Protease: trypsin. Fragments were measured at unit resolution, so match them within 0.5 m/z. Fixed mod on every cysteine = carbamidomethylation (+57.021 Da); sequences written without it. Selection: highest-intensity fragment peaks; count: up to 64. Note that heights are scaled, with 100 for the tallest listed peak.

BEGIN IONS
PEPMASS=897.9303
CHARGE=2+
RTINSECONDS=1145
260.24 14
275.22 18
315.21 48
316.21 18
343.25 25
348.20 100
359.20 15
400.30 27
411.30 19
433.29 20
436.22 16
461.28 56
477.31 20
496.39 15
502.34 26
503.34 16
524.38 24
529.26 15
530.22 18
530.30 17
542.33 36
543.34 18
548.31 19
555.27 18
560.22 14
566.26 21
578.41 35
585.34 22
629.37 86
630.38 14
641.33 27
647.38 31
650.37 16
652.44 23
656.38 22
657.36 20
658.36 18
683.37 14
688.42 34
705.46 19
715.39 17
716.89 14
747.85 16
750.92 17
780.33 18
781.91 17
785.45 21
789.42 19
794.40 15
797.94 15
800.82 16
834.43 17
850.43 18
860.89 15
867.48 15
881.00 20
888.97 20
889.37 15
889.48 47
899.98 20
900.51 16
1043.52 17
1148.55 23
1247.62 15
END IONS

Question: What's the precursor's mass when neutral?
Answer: Mass (neutral) 1793.846 Da, computed as (m/z − 1.00728) × 2.

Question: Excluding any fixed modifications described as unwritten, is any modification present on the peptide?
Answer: No, there is none to report.

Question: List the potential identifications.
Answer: FAELSVSDEEWQNLK [0.99]

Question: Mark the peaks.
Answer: {"y2": 260.24, "b3": 348.20, "a4": 433.29, "b4": 461.28, "y4": 502.34, "b5-H2O": 530.22, "b5": 548.31, "b6-H2O": 629.37, "b6-H2O iso1": 630.38, "b6": 647.38, "y5": 688.42, "parent-H2O^2": 888.97, "y8-H2O": 1043.52, "y9": 1148.55, "y10": 1247.62}

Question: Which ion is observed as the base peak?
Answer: m/z 348.20 = b3; the first 3 residues (FAE), charge 1+.

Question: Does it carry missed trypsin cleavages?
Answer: None.